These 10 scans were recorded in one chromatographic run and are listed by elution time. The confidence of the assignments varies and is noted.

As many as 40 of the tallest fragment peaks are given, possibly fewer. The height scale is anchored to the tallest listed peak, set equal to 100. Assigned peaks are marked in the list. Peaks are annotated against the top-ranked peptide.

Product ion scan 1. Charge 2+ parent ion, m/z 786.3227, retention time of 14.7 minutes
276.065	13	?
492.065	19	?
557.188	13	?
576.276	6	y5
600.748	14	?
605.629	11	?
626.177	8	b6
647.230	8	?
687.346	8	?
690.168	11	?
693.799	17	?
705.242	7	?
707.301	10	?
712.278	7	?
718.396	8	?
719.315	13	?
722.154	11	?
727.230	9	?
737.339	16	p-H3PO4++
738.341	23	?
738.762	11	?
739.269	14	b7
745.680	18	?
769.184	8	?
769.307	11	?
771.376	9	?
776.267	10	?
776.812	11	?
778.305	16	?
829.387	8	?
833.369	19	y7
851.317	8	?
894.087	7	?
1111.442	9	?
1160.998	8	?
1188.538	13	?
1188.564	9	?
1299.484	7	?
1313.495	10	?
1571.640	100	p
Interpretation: ASQGS(ph)DLEQNEASR (uncertain, 50%); AS(ph)QGSDLEQNEASR (outside chance, 10%)
These differ only in where the modification sits.
Observed mass: 1570.631 Da

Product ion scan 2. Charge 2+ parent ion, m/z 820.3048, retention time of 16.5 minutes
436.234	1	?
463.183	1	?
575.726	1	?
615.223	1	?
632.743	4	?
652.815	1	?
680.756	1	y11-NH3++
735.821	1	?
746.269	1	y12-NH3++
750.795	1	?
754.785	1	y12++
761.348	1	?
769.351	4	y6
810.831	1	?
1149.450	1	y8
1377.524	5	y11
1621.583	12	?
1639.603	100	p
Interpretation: MMNGGHY(ph)TYSENR (probable, 85%)
Bonds covered: 4 of 12
Observed mass: 1638.595 Da

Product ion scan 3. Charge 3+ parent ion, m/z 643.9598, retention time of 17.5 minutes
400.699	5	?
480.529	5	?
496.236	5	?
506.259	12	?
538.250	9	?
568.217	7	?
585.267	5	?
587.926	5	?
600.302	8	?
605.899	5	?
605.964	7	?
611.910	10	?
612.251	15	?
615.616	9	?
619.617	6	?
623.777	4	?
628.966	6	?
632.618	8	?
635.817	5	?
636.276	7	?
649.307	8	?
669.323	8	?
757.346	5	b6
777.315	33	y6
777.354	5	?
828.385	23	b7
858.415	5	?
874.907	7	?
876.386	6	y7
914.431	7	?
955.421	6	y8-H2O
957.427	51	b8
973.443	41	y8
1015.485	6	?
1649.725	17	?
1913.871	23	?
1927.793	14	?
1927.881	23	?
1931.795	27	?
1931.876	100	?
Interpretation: LREDENAEPVGTTY(ph)QK (probable, 90%)
Bonds covered: 5 of 15
Observed mass: 1928.858 Da

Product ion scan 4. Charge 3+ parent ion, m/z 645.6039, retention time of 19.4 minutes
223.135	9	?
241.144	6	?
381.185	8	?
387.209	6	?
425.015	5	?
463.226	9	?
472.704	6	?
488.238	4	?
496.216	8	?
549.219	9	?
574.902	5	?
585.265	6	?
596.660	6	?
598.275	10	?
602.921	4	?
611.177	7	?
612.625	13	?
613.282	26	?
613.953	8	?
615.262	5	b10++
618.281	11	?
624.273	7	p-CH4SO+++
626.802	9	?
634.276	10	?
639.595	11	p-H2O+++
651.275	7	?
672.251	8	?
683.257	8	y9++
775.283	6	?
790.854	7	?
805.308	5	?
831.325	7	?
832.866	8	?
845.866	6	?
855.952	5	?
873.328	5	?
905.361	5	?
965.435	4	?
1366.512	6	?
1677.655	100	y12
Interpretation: EKPSQGIY(ph)M(ox)VY(ph)C(cam)RK (uncertain, 60%)
Observed mass: 1933.790 Da

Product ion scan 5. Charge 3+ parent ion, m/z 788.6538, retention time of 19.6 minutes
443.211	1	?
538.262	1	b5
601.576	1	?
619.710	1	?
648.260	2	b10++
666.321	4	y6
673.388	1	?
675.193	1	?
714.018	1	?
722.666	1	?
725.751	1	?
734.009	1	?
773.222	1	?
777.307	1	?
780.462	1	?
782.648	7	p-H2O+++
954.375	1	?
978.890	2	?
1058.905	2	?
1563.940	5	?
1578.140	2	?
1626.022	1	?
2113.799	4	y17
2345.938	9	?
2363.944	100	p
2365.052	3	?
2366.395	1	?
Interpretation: IHTGEKPY(ph)EC(cam)NEC(cam)GEAFSR (uncertain, 60%)
Observed mass: 2362.940 Da

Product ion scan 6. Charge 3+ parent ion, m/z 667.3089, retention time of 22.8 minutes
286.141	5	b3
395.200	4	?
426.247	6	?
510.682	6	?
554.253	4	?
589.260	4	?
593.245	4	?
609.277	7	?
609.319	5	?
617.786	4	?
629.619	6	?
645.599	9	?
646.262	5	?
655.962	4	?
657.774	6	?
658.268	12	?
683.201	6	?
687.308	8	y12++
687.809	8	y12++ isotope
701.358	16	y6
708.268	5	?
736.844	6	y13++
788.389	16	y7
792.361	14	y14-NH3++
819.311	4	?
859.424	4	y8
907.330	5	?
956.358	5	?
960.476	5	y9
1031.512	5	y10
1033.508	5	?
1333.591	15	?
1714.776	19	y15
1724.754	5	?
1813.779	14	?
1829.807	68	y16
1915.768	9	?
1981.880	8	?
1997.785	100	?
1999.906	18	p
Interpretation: AVDNQVY(ph)VATASPARDDK (secure, 99%)
Bonds covered: 9 of 17
Observed mass: 1998.905 Da

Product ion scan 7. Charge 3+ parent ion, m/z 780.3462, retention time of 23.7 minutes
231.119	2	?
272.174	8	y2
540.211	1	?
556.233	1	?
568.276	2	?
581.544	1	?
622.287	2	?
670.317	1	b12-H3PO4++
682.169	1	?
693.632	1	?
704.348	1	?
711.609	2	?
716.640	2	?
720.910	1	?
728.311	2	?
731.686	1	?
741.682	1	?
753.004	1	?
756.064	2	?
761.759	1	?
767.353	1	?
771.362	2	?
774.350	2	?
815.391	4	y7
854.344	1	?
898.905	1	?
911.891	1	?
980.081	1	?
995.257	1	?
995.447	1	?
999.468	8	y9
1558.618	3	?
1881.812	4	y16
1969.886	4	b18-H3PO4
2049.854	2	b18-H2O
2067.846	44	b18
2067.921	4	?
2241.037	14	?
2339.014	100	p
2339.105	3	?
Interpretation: MPTQSEEEKLS(ph)PSPTTEDPR (probable, 85%)
Bonds covered: 4 of 19
Observed mass: 2338.017 Da

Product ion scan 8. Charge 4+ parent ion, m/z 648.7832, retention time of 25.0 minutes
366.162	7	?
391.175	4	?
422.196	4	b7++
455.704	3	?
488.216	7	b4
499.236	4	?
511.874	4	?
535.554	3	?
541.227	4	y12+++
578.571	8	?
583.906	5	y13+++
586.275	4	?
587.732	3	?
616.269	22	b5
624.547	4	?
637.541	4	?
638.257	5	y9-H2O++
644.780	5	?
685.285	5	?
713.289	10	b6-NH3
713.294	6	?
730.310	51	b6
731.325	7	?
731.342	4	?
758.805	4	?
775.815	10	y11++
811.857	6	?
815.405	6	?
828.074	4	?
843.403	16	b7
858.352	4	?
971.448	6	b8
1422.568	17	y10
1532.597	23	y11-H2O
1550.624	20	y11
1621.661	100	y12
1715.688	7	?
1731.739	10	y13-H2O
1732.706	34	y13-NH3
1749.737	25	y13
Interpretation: DRDTQNLQAQEEEREFY(ph)NAR (probable, 90%)
Bonds covered: 7 of 19
Observed mass: 2591.104 Da

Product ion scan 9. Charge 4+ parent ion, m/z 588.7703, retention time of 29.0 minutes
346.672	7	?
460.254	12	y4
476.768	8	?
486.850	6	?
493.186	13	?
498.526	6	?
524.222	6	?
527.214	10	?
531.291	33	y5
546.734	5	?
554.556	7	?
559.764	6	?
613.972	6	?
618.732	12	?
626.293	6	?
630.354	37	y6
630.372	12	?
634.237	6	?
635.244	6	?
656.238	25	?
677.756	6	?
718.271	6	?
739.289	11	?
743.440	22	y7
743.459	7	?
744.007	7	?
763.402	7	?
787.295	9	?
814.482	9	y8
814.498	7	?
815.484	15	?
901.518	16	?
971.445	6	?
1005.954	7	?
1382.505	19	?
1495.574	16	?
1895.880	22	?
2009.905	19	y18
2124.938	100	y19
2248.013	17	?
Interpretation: NIDDGTSDRPY(ph)SHALVAGIDR (favoured, 70%); NIDDGTSDRPYS(ph)HALVAGIDR (outside chance, 10%)
These differ only in where the modification sits.
Observed mass: 2351.052 Da

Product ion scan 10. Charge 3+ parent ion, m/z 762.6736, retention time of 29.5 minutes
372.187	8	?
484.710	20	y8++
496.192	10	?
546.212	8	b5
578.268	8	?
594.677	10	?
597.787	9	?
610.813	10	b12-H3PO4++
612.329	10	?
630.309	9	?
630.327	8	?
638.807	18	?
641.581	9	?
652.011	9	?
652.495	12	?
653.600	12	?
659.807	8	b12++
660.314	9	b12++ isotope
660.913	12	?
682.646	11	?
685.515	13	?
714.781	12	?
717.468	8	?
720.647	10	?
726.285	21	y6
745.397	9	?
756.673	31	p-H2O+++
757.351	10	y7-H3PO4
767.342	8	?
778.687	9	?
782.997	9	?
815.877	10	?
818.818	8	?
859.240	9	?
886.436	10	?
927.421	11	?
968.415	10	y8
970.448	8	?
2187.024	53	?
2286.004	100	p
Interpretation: SDSQQAVKS(ph)PPLLES(ph)PDATR (uncertain, 50%)
Observed mass: 2284.999 Da

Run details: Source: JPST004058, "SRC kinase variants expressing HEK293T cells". The sample was obtained from Homo sapiens. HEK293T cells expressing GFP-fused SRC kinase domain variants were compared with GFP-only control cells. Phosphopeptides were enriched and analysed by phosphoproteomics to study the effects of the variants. Sample conditions: strain: HEK293T; material: cell lysate; extract: TiO2 phosphopeptide enrichment. Digest: trypsin.